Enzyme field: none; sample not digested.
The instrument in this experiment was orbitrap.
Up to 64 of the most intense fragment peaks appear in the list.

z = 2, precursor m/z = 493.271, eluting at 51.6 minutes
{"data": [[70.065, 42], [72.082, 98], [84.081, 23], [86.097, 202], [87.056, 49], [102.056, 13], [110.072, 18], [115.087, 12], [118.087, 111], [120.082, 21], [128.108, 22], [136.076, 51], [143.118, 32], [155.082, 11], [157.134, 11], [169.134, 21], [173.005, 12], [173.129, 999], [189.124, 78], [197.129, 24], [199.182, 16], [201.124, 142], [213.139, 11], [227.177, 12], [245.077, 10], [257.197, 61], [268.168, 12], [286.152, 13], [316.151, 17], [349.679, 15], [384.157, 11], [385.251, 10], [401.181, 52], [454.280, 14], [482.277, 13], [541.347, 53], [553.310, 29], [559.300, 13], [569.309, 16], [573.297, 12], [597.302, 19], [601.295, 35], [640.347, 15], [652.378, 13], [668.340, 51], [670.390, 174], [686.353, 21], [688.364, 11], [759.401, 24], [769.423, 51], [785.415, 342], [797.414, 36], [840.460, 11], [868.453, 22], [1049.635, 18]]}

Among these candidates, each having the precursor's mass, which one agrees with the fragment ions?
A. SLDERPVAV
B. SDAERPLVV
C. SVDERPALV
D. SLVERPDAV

Option A.

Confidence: confident, 99%
Ion assignments:
118.087  y1
189.124  y2
385.251  y4
541.347  y5
670.390  y6
785.415  y7
201.124  b2
316.151  b3
601.295  b5
349.679  b6(2+)
797.414  b7
868.453  b8
652.378  y6-H2O
173.129  a2
573.297  a5
769.423  a7
840.460  a8
169.134  int PV-CO
197.129  int PV
245.077  int DE
268.168  int PVA
286.152  int ER
401.181  int DER
70.065  Imm-P
72.082  Imm-V
86.097  Imm-L/I
102.056  Imm-E